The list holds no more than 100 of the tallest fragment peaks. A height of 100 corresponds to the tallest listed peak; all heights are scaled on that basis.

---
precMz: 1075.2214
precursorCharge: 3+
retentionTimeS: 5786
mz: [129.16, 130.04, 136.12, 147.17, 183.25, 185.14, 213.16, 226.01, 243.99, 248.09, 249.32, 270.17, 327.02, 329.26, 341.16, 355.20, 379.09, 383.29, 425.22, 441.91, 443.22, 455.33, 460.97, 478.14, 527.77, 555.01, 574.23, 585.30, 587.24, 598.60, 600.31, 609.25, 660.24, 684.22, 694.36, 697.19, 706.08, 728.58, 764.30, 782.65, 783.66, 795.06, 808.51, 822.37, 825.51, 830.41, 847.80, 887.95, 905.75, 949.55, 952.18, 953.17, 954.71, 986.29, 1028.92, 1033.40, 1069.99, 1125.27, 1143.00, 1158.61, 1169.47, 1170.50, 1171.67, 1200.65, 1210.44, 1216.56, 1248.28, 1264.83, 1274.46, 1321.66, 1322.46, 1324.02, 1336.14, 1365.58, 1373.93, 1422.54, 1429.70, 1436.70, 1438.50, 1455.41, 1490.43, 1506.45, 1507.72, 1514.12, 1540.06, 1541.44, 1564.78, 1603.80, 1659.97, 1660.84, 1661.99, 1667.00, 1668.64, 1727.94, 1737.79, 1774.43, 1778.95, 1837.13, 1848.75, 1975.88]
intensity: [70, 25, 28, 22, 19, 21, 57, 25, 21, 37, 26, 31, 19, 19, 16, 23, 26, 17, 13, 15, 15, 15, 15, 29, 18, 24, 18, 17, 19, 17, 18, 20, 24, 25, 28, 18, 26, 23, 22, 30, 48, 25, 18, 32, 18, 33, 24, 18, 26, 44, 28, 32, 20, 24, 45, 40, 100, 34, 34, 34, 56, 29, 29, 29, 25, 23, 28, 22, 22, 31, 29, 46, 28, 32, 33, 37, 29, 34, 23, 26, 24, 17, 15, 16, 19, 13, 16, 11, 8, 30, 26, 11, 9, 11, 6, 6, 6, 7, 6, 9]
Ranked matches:
1. LVGIVTSRDIDFLTEKDYSTYLSEVMTK, probability 0.99
Calculated monoisotopic mass: 3222.6370 Da; Mass error: +1.7 ppm; Explained intensity: 32%; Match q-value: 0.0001; Neutral mass: 3222.642 Da; Stretches of unproven order: L1-V2, V5-I10, S19-L22, S23-E24
Peak identities:
129.16	y1-H2O
136.12	Imm-Y
147.17	y1
185.14	a2
213.16	b2
248.09	y2
270.17	b3
379.09	y3
383.29	b4
478.14	y4
527.77	b10²⁺
585.30	b11²⁺
694.36	y6
808.51	b8-H2O
830.41	b15²⁺
847.80	y14²⁺
949.55	b25³⁺
952.18	b17²⁺
954.71	y16²⁺
1033.40	b18²⁺
1158.61	y10
1321.66	y11
1373.93	b24²⁺
1429.70	b13
1436.70	y12
1506.45	y26²⁺
1564.78	y13
1659.97	b15

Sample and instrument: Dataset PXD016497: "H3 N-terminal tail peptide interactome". The material is from Xenopus laevis. The sample: material: egg extract; extract: biotinylated H3.3 N-terminal tail peptide pull-down, streptavidin beads. The digesting enzyme was trypsin. Instrument: Orbitrap Fusion, HCD. Fragments were measured at unit resolution, so match them within 0.5 m/z.